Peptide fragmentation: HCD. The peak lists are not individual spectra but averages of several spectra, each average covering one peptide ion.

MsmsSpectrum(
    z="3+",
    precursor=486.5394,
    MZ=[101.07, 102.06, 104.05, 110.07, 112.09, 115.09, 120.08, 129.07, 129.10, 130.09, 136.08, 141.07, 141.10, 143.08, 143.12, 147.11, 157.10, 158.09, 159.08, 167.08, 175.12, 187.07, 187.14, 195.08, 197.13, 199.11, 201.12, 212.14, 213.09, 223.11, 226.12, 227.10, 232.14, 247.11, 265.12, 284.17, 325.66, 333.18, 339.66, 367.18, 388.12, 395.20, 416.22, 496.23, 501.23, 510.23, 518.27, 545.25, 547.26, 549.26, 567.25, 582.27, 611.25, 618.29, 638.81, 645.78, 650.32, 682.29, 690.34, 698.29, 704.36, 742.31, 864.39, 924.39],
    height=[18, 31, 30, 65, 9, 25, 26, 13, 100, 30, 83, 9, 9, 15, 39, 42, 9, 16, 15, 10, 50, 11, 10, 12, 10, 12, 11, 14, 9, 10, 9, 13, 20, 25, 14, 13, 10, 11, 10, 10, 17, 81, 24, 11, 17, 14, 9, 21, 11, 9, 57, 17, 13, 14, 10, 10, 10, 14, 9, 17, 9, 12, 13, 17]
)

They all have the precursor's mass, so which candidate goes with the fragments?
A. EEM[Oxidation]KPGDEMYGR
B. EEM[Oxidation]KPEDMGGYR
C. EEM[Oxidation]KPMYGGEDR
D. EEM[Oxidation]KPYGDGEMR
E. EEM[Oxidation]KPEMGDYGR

The answer is EEM[Oxidation]KPEMGDYGR, option E.

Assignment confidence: high, 99%
Ion assignments: a1 = 102.06, imm(M) = 104.05, imm(R-NH3) = 112.09, imm(Y) = 136.08, y1-NH3 = 158.09, y1 = 175.12, y2 = 232.14, y4-NH3++ = 247.11, b3-H2O = 388.12, y3 = 395.20, y4 = 510.23, y5 = 567.25, y6 = 698.29, b6-H2O = 742.31, y8 = 924.39